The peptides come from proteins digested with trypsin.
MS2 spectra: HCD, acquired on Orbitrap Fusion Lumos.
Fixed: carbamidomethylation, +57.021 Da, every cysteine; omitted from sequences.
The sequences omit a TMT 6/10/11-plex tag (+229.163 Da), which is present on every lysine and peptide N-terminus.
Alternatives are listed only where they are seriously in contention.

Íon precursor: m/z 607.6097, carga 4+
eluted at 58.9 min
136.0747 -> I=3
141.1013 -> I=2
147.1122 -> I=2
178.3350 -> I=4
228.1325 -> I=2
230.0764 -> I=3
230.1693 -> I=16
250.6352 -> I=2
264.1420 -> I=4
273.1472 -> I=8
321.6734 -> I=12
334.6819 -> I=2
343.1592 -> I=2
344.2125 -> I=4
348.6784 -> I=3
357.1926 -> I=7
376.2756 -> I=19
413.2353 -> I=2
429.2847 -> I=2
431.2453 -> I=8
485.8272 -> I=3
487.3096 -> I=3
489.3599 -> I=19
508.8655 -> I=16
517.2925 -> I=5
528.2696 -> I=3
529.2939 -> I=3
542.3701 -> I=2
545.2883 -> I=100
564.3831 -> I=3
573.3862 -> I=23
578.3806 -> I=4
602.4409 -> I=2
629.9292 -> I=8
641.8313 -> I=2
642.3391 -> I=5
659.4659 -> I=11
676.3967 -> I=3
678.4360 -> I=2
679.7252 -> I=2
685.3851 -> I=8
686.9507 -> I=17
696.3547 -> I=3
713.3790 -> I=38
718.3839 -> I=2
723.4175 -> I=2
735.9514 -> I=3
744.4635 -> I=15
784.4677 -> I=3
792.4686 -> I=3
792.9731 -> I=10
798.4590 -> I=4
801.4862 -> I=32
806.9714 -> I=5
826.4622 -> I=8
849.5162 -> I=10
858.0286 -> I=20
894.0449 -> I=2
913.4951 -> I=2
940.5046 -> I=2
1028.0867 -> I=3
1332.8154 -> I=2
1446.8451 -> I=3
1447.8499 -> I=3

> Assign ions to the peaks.
545.2883 [b3] | 713.3790 [b5] | 801.4862 [y10++] | 573.3862 [y6++] | 858.0286 [y11++] | 376.2756 [y1] | 489.3599 [y2] | 686.9507 [y8++] | 230.1693 [whole tag] | 508.8655 [y5++] | 744.4635 [y9++] | 659.4659 [y4] | 792.9731 [y10-NH3++] | 849.5162 [y11-NH3++] | 826.4622 [b6] | 685.3851 [a5] | 629.9292 [y7++] | 431.2453 [b2] | 642.3391 [b4] | 517.2925 [a3] | 344.2125 [b1] | 696.3547 [b5-NH3] | 230.0764 [int. ND] | 735.9514 [y9-NH3++] | 564.3831 [y6-H2O++] | 487.3096 [int. EK] | 678.4360 [y8-NH3++] | 413.2353 [b2-H2O] | 602.4409 [y3] | 940.5046 [b7] | 228.1325 [int. LN] | 913.4951 [b13++] | 343.1592 [int. LND]

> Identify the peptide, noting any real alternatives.
NSNPALNDNLEKGLLK
Confidence: confident
Alternative assignments: nothing close

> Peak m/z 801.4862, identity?
The peak at m/z 801.4862 belongs to y10++, i.e. the last 10 residues (NDNLEKGLLK), charge 2+.

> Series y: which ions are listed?
y1, y2, y3, y4, y5, y6, y7, y8, y9, y10 and y11.

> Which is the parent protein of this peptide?
Chloride intracellular channel protein 1 (CLIC1, O00299), residues 120 to 135.

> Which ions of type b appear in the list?
b1, b2, b3, b4, b5, b6, b7 and b13.